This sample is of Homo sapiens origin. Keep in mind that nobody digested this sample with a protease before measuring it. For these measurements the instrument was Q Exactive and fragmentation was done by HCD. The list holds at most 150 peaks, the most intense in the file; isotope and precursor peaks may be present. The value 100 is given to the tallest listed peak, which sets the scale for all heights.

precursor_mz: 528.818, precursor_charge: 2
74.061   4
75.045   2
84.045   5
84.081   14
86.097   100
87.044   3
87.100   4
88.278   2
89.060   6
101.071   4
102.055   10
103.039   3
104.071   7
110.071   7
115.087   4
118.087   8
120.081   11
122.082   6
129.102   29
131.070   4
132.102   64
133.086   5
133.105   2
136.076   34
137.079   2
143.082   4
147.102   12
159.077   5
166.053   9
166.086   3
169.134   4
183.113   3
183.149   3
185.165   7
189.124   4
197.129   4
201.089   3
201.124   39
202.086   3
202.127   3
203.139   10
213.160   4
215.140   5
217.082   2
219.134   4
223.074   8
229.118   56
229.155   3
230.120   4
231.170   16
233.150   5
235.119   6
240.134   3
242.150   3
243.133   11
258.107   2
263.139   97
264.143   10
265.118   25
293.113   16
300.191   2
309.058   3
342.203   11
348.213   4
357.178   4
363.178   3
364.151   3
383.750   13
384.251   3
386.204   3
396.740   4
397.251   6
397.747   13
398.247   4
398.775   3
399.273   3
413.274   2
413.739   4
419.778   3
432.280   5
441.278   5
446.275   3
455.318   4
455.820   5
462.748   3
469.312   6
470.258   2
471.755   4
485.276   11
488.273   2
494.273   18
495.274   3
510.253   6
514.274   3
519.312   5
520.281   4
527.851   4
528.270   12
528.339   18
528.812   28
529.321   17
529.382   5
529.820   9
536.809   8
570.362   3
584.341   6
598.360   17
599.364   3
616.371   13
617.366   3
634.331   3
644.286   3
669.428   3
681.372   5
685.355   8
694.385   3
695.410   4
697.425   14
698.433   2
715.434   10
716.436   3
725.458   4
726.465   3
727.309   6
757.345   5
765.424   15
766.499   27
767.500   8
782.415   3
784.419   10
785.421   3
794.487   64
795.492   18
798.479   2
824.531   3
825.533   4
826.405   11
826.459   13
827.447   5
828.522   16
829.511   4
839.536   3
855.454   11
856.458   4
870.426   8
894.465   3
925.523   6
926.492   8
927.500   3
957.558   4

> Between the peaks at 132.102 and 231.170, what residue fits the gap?
The spacing comes out at 99.068. That corresponds to valine (V), residue mass 99.068.

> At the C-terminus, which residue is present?
Leucine or isoleucine, L/I.

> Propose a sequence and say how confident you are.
{"VEIVKQEVL": "99%"}

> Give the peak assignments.
132.102 -> y(1), 231.170 -> y(2), 488.273 -> y(4), 616.371 -> y(5), 715.434 -> y(6), 828.522 -> y(7), 957.558 -> y(8), 229.118 -> b(2), 342.203 -> b(3), 441.278 -> b(4), 697.425 -> b(6), 826.459 -> b(7), 413.739 -> b(7)++, 925.523 -> b(8), 213.160 -> y(2)-H2O, 470.258 -> y(4)-H2O, 598.360 -> y(5)-H2O, 201.124 -> a(2), 413.274 -> a(4), 669.428 -> a(6), 357.178 -> internal QEV, 386.204 -> internal KQE, 469.312 -> internal IVKQ, 485.276 -> internal VKQE, 84.045 -> imm. E-H2O, 84.081 -> imm. K-NH3, 86.097 -> imm. L/I, 101.071 -> imm. Q, 102.055 -> imm. E, 87.100 -> imm. L/I M+1, 133.105 -> y(1) M+1, 202.127 -> a(2) M+1, 230.120 -> b(2) M+1, 599.364 -> y(5)-H2O M+1, 698.433 -> b(6) M+1, 716.436 -> y(6) M+1
Probable second peptide in the scan: YEASLPHQI/2 at m/z 529.27, with 293.113 -> b(2), 364.151 -> b(3), 494.273 -> y(4), 694.385 -> y(6), 765.424 -> y(7), 894.465 -> y(8)